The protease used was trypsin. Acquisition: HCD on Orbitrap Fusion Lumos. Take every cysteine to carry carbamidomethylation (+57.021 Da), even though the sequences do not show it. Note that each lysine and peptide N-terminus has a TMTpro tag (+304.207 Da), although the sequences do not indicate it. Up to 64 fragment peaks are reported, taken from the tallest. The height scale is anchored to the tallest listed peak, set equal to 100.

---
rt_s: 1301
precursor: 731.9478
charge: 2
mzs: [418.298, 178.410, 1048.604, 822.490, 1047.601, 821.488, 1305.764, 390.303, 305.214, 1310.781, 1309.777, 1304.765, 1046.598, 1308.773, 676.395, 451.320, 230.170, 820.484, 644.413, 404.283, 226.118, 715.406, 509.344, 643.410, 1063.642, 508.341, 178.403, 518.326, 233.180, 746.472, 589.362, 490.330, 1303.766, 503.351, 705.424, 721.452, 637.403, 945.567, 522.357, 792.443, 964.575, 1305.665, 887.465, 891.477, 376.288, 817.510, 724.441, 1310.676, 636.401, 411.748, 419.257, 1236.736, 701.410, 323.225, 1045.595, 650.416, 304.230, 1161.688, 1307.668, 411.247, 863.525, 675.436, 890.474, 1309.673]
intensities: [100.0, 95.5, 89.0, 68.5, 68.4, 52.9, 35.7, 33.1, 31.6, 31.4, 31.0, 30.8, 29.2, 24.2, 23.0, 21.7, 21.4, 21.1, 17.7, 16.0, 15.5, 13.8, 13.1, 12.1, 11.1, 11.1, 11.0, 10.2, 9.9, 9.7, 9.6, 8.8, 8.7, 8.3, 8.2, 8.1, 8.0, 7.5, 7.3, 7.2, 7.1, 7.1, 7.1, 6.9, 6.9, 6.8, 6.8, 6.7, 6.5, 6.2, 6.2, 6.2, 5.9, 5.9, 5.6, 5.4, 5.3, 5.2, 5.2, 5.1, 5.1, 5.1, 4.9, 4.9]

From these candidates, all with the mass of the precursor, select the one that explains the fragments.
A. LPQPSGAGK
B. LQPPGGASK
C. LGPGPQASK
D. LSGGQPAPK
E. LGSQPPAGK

The answer is A. b and y ion matches: 7 for A, 5 for B, 3 for C, 3 for D and 4 for E.

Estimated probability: 98%
Assignments: 418.298 b1, 390.303 a1, 305.214 cleaved tag, 451.320 y1, 820.484 y6, 643.410 b3, 508.341 y2, 490.330 y2-H2O, 705.424 y5-H2O, 636.401 y4, 1045.595 y8